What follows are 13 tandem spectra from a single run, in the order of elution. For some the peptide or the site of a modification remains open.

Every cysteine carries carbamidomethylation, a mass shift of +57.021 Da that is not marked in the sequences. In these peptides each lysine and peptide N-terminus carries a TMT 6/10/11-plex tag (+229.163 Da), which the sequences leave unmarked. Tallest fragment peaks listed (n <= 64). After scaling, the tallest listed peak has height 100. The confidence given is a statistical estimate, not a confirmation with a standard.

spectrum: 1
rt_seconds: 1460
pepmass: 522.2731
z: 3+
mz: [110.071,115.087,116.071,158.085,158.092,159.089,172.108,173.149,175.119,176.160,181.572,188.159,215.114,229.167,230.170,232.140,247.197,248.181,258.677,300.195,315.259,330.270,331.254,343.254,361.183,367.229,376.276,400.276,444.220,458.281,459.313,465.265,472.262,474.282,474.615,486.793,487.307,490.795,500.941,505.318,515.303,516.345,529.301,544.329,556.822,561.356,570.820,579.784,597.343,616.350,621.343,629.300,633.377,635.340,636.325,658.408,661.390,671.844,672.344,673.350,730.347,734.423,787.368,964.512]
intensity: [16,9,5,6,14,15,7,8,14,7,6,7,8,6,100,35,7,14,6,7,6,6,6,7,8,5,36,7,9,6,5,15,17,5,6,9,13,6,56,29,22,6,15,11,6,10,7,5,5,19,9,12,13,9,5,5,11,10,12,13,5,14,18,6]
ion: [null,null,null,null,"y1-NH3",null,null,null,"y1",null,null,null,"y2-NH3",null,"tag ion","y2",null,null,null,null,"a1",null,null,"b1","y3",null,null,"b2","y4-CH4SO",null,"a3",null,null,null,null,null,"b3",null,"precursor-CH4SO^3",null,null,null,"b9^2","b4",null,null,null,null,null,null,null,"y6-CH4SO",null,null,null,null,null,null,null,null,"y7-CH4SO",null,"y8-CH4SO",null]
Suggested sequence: LGSGR(me)GTGQM(ox)EGR [highly likely, 85%]; else other [less likely, 15%]
Mass error: -1.0 ppm | Stretches of unproven order: R5-Q9

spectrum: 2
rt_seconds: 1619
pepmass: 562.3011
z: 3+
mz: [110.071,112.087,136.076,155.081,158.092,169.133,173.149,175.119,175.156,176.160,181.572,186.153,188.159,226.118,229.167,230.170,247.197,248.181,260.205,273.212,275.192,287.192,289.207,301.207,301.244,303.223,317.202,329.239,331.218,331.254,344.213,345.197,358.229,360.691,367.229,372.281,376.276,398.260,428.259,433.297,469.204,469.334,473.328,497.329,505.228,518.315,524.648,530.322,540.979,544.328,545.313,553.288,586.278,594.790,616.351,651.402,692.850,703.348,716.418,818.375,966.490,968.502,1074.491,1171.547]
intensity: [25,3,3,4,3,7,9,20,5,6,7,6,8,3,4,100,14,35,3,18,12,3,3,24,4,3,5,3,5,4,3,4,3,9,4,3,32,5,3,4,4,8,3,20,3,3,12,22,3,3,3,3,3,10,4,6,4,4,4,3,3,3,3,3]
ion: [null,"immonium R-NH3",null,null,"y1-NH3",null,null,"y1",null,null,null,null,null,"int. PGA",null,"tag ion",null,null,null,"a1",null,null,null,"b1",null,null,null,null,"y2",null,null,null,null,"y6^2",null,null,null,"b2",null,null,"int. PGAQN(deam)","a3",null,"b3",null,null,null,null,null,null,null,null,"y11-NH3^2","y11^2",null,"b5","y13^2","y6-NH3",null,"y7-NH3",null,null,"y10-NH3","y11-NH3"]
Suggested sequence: APVPGAQN(deam)SSQSRR [highly likely, 95%]
Mass error: -2.4 ppm | Stretches of unproven order: P4-G5, A6-N8, S9-S12

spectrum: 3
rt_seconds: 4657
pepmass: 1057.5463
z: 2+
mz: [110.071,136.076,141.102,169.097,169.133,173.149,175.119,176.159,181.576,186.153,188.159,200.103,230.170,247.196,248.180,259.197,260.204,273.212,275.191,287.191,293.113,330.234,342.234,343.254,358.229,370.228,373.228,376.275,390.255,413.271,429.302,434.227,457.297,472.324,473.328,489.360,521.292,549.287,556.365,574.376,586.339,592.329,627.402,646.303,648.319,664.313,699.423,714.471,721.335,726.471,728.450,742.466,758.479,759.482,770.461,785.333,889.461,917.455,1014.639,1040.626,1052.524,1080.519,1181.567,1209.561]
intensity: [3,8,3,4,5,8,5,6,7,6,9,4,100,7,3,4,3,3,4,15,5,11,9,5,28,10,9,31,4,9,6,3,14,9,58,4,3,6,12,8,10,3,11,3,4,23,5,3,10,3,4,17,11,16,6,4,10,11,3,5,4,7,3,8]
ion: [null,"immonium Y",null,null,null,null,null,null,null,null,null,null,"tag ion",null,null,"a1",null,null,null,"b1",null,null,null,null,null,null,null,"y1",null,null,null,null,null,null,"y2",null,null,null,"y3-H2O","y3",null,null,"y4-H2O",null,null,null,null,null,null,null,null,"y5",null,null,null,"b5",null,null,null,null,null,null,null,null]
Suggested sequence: GM(diox)YDGPVYEVPATPK [about even, 40%]; else other [about even, 60%]

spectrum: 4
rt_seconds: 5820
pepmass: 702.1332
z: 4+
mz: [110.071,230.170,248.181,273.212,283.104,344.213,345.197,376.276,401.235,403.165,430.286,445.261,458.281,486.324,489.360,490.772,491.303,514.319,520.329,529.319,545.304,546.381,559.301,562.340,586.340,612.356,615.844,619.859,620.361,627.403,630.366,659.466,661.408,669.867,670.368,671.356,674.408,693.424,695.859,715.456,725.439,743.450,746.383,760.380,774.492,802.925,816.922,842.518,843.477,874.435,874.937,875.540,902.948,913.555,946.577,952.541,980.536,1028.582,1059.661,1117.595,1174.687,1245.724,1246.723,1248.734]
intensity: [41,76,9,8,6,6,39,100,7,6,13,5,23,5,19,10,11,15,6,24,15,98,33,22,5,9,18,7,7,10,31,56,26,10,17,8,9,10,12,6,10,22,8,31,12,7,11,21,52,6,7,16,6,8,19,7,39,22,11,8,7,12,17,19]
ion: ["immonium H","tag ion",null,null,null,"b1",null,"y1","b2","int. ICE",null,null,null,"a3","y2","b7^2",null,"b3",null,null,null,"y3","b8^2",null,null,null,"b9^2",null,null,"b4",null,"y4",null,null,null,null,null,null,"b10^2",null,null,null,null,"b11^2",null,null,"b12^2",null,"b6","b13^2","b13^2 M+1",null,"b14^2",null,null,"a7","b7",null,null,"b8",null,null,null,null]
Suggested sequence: NGLLTDHHICEIN(deam)GQNVIGLK selected as M+1 [highly likely, 90%]
Stretches of unproven order: T5-D6, Q15-V17

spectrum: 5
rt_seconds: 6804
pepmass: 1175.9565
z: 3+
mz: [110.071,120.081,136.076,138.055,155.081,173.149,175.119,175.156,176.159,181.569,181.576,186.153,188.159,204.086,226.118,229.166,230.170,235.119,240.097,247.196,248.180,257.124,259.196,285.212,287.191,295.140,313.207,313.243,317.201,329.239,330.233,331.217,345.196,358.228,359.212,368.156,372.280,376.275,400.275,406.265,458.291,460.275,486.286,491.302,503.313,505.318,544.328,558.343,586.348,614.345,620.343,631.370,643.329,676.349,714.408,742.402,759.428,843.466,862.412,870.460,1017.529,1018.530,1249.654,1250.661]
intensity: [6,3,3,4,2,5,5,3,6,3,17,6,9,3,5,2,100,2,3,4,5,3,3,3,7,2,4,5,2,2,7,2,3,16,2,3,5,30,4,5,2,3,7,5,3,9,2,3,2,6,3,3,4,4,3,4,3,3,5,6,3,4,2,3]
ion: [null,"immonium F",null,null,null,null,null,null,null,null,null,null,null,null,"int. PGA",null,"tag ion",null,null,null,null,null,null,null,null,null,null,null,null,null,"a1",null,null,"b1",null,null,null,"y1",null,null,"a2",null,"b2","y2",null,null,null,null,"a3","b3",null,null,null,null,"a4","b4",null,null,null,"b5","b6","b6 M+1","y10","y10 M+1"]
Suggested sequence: QQQQQFPSLDDKPQFPGASAEFVDK selected as M+3 [highly likely, 90%]
Stretches of unproven order: P7-F15, P16-V23

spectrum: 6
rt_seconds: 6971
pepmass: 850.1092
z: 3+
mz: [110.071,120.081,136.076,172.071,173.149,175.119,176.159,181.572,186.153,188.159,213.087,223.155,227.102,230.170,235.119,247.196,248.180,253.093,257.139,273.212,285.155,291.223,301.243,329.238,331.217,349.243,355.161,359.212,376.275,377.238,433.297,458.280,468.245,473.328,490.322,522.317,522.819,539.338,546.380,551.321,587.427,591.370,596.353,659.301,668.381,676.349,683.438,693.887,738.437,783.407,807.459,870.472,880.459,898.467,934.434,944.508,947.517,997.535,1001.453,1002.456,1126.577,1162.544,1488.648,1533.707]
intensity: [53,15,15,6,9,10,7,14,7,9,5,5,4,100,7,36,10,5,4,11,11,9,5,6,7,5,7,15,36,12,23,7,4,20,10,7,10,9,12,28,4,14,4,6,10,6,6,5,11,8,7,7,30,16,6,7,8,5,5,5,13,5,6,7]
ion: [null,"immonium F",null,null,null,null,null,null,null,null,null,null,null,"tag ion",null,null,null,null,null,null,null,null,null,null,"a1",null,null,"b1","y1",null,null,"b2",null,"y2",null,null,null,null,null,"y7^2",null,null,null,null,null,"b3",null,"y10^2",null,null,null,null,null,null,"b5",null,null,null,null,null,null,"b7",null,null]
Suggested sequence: EVW(diox)EELDGLDPNRFNPK [highly likely, 90%]
Mass error: +1.8 ppm | Stretches of unproven order: L6-D7, G8-D10, P11-N15

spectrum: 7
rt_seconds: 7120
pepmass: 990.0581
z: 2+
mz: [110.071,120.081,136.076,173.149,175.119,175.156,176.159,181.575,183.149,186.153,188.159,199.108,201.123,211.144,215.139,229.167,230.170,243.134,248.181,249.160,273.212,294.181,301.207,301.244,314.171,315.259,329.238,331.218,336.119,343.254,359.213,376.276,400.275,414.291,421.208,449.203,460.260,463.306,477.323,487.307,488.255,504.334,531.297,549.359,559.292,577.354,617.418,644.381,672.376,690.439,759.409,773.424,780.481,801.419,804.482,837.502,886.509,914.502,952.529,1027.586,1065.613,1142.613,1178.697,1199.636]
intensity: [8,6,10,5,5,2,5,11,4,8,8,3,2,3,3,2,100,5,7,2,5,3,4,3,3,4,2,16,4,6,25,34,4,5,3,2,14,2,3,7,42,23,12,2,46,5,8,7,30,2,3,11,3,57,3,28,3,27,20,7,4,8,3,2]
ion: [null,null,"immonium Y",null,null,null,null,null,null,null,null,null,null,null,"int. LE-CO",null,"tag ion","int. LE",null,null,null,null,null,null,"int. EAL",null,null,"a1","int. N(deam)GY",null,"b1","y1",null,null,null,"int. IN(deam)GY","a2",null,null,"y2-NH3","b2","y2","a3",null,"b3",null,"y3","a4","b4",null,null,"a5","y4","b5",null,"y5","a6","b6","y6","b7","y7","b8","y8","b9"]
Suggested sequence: EEALELIN(deam)GYIQK [almost certain, 99%]
Mass error: -0.6 ppm | Stretches of unproven order: none

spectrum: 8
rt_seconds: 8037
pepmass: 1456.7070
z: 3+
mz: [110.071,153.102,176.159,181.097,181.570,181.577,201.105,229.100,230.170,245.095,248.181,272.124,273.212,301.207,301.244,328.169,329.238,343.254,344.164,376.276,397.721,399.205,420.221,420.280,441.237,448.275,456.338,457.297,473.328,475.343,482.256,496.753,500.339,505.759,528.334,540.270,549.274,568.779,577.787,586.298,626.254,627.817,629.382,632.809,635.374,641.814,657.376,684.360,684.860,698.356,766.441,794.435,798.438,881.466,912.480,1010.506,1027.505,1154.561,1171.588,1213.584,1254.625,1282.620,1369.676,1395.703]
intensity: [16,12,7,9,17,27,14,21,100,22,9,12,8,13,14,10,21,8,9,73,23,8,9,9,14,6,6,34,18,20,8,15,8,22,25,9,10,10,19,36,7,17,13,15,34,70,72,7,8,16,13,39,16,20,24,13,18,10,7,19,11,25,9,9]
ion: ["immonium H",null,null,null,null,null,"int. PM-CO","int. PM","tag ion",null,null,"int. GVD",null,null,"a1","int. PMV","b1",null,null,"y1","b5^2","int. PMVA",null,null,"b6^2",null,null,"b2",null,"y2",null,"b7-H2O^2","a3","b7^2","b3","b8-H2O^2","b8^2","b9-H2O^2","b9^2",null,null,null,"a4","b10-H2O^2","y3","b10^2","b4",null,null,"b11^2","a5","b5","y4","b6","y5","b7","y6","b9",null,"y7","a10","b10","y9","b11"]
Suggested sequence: VQAEHSESGQLVGVDLSTGEPMVAAEM(ox)GVWDNYCVK selected as M+1 [about even, 55%]; else VQAEHSESGQLVGVDLSTGEPM(ox)VAAEMGVWDNYCVK selected as M+1 [about even, 40%]
The site of the modification is ambiguous.

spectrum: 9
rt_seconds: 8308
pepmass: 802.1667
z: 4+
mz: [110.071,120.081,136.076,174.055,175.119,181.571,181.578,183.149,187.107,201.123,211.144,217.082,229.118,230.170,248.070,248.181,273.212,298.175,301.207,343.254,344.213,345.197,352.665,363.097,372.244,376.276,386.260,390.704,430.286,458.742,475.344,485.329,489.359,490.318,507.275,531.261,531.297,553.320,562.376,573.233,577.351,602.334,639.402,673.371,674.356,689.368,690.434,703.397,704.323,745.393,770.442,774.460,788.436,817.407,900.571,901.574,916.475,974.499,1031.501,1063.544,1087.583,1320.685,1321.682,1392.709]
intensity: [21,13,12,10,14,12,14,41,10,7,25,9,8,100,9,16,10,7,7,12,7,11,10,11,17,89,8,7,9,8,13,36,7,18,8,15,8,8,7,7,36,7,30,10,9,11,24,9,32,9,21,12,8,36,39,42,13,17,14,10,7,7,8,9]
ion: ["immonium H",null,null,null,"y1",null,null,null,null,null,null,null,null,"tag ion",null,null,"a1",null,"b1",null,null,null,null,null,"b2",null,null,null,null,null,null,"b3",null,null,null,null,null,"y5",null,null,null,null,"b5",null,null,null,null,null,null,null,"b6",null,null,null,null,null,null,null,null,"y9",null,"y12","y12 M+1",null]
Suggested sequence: AALPGMLSELDVDVNEGSLMELHGHIAR selected as M+2 [highly likely, 90%]
Stretches of unproven order: P4-G5, L7-E16, G17-L19, M20-H23, G24-A27

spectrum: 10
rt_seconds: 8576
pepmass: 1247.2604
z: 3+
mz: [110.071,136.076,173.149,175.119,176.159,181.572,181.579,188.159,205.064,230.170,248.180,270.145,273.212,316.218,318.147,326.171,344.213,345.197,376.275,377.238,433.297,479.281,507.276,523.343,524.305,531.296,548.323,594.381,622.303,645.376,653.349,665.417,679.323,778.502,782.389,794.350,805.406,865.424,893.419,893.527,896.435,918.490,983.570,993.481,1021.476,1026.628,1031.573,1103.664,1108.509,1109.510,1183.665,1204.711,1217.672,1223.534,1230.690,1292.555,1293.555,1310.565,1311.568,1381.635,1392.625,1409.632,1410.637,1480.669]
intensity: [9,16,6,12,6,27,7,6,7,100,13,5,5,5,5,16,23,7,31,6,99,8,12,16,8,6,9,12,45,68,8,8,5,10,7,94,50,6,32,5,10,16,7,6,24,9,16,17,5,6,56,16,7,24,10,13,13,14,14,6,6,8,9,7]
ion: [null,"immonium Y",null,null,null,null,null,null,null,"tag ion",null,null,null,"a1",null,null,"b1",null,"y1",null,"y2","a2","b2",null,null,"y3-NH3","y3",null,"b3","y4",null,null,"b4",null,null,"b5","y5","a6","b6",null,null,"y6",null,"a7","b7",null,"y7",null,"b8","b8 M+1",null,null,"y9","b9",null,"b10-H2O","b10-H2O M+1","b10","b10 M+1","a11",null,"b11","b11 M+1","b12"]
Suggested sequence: NYDGDVQSDSVAQGYGSLGMM(ox)TSVLICPDGK selected as M+1 [about even, 50%]; else NYDGDVQSDSVAQGYGSLGM(ox)MTSVLICPDGK selected as M+1 [about even, 50%]
The site of the modification is ambiguous.

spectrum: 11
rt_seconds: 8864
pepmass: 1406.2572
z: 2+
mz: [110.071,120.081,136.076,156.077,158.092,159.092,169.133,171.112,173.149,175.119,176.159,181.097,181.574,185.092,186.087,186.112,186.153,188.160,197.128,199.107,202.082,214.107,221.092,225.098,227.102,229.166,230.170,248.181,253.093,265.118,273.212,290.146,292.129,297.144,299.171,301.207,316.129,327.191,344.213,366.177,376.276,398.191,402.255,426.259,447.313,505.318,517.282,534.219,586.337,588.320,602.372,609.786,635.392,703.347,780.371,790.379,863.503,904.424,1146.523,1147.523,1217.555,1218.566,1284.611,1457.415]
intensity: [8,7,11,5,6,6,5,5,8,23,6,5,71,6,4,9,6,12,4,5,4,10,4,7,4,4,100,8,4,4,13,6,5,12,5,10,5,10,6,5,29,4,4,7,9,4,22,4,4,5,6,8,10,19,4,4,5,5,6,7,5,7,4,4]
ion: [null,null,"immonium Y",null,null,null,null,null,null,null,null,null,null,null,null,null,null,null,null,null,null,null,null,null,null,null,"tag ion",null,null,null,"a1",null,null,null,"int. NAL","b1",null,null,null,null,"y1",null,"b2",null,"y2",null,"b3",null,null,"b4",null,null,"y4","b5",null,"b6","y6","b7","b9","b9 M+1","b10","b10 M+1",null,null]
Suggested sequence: ATDADSNQNALLVYQIVESTAK selected as M+2 [almost certain, 99%]
Stretches of unproven order: Q8-N9, L11-I16, V17-E18, S19-T20

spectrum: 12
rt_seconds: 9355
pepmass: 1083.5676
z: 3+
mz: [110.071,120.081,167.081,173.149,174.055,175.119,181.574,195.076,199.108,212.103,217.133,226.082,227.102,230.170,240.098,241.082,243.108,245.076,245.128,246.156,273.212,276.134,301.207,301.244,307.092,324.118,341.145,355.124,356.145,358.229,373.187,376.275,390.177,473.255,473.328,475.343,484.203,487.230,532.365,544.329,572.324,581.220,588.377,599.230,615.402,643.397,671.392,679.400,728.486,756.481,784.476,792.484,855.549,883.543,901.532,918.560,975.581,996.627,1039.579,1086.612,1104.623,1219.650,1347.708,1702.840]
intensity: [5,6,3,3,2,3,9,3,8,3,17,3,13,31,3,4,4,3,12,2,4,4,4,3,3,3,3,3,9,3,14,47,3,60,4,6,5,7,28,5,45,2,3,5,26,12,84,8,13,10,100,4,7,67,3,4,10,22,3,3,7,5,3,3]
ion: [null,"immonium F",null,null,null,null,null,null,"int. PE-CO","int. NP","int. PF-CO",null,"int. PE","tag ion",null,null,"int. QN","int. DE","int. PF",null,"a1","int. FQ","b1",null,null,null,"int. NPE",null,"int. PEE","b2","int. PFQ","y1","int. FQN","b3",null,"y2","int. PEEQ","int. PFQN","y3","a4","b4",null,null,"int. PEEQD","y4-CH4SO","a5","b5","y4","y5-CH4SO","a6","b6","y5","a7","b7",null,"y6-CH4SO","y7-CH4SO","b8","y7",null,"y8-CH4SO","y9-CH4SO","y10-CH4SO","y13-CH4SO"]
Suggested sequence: AGDVVLVIPFQNPEEQDEGW(kyn)LM(ox)GVK [highly likely, 85%]; else other [less likely, 15%]
Mass error: -1.0 ppm | Stretches of unproven order: P9-E18, G19-W20

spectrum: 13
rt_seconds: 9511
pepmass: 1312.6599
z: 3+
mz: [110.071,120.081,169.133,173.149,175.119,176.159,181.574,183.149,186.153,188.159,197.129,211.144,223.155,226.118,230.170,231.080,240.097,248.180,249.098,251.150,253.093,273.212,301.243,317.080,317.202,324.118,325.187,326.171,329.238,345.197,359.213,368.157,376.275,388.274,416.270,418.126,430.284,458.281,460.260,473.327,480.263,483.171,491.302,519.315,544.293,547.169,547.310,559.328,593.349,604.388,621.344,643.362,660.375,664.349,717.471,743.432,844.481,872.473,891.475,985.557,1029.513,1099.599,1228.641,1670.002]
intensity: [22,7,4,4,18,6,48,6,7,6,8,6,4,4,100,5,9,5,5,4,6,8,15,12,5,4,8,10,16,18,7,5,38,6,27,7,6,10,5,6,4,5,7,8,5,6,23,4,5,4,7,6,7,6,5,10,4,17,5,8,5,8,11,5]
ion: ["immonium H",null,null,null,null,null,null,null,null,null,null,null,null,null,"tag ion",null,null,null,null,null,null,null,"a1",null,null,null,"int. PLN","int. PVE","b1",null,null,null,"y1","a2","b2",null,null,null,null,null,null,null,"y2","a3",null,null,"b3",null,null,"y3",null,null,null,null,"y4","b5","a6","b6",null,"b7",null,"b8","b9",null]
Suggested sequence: VSMPVELNEPLNTLQHLCEEM(ox)EYSELLDK selected as M+1 [highly likely, 85%]; else other [less likely, 15%]
Stretches of unproven order: P4-V5, P10-E25

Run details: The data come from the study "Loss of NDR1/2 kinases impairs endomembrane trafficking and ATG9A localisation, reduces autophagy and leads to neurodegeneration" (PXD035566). organism=Mus musculus. The study asks how loss of the kinases NDR1 and NDR2 in neurons affects brain proteostasis, endocytosis and autophagy. Hippocampi from five neuron-specific Ndr1/2 double knockout mice and five control littermates at postnatal day 20 were TMT 10-plex labelled and analysed for total proteome and phosphoproteome. Only two runs are deposited: one high-pH fraction of the total proteome acquired with two fragmentation methods. Protein cleavage by trypsin. Run on Orbitrap Eclipse, fragmented with HCD.